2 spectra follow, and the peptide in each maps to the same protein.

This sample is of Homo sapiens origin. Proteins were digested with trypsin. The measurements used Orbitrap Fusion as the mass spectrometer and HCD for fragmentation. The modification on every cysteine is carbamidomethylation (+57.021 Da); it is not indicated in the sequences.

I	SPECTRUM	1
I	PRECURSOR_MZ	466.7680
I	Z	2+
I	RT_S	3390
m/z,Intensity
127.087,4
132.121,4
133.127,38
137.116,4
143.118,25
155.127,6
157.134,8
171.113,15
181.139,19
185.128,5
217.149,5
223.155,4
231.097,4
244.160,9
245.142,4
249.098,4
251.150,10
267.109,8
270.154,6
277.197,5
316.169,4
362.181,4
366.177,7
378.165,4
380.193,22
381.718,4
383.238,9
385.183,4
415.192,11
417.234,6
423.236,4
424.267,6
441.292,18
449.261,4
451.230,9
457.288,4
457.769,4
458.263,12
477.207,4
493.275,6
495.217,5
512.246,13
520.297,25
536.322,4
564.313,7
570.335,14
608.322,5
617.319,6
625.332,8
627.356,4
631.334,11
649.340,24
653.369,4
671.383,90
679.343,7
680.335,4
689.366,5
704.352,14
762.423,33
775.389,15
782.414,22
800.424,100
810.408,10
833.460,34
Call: VAIEHLDK[+8.0142] (confidence 99%)
Annotated peaks: y_1 = 155.127, y_2 = 270.154, y_3 = 383.238, y_4 = 520.297, y_5 = 649.340, y_6 = 762.423, y_6++ = 381.718, y_7 = 833.460, y_7++ = 417.234, b_2 = 171.113, y_1-H2O = 137.116, y_5-H2O = 631.334, y_5-H2O++ = 316.169, a_2 = 143.118, IEH-H2O internal = 362.181, HLD internal = 366.177, IEH internal = 380.193, AIEH internal = 451.230, IEHL internal = 493.275, EHLD internal = 495.217

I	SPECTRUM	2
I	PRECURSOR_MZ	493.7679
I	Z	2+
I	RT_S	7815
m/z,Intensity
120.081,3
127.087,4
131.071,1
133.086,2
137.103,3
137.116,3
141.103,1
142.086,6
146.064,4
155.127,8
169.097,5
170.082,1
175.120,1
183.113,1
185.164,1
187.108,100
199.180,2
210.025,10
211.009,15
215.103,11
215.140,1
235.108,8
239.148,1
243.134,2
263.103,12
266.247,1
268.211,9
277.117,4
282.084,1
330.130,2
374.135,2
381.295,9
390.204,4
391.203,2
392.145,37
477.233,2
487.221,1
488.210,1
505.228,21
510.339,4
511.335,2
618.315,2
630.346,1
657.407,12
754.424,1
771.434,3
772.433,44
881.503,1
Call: DVDFELIK[+8.0142] (confidence 99%)
Annotated peaks: y_1 = 155.127, y_2 = 268.211, y_3 = 381.295, y_4 = 510.339, y_5 = 657.407, y_6 = 772.433, b_2 = 215.103, b_3 = 330.130, y_1-H2O = 137.116, y_6-H2O = 754.424, a_2 = 187.108, EL-CO internal = 215.140, DF-CO internal = 235.108, EL internal = 243.134, DF internal = 263.103, FE internal = 277.117, DFE-H2O internal = 374.135, FEL internal = 390.204, DFE internal = 392.145, DFEL internal = 505.228, F immonium = 120.081

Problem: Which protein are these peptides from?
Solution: T-complex protein 1 subunit epsilon (CCT5, P48643).

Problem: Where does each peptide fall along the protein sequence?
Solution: VAIEHLDK (143-150), DVDFELIK (203-210).

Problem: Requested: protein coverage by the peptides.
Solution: 3% of the protein: 16 of 541 residues.